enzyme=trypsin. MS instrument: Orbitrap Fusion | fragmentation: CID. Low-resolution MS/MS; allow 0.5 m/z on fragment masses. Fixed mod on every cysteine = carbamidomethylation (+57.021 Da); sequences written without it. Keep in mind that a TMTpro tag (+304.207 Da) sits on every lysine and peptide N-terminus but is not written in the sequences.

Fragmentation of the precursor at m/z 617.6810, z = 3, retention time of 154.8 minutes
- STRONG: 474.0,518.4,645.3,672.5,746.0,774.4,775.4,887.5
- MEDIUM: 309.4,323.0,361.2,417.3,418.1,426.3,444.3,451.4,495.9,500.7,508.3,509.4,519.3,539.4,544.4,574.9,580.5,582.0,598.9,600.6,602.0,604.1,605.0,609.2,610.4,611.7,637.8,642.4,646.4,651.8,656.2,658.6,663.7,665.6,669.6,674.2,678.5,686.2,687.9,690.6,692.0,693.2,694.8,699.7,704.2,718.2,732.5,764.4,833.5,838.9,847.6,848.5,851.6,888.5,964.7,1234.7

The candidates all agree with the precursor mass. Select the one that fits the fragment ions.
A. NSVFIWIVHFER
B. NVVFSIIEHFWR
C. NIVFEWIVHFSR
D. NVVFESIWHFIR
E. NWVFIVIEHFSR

Chosen: B (NVVFSIIEHFWR). The counts of b and y ions that match are 4 for A, 17 for B, 4 for C, 5 for D and 8 for E.

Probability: 0.99
Peak annotations:
ion	m/z
y2 +WR	361.2
y3 +F	508.3
y4 +H	645.3
y5 +E	774.4
y6 +I	887.5
y6++	444.3
y7++ +I	500.7
y8++ +S	544.4
y9 +F	1234.7
b2 +NV	518.4
b4 +VF	764.4
b5 +S	851.6
b6 +I	964.7
b7++ +I	539.4
b8++ +E	604.1
b9++ +H	672.5
b10++ +F	746.0
b11++ +W	838.9
b5-H2O	833.5
b6-H2O++	474.0
p-H2O+++	611.7
b2 13C	519.3
y5 13C	775.4
y6 13C	888.5